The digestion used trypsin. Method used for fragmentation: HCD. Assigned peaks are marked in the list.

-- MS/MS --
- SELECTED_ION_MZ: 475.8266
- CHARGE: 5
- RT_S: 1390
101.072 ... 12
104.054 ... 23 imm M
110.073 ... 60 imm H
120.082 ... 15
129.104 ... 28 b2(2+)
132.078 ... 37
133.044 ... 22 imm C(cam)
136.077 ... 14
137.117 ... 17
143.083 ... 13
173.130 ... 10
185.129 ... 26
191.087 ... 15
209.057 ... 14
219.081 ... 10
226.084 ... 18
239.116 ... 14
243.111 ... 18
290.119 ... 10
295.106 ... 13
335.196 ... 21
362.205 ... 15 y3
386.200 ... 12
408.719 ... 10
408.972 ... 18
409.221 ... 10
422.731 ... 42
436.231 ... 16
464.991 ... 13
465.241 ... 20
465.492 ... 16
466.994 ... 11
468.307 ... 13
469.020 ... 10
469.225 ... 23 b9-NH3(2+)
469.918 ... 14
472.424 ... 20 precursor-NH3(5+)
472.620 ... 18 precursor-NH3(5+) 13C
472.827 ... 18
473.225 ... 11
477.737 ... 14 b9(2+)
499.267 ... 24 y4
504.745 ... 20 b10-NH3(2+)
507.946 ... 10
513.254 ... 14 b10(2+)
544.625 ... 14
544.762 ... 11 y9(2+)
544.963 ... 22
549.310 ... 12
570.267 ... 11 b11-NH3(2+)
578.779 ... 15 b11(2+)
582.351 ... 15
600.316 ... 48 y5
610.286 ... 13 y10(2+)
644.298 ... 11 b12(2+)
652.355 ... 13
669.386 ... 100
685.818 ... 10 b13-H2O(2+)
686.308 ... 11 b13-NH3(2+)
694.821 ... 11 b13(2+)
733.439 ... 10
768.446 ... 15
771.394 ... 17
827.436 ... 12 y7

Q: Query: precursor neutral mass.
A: A neutral mass of 2374.097 Da follows from (m/z − 1.00728) × 5.

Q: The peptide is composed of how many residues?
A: Length: 21 residues.

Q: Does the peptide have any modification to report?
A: Yes. The peptide carries the following: carbamidomethylation on C14.

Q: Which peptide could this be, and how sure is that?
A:
1) KKDGSETAHAMMTC(+57.02)NLTHNTK [near certain, 99%]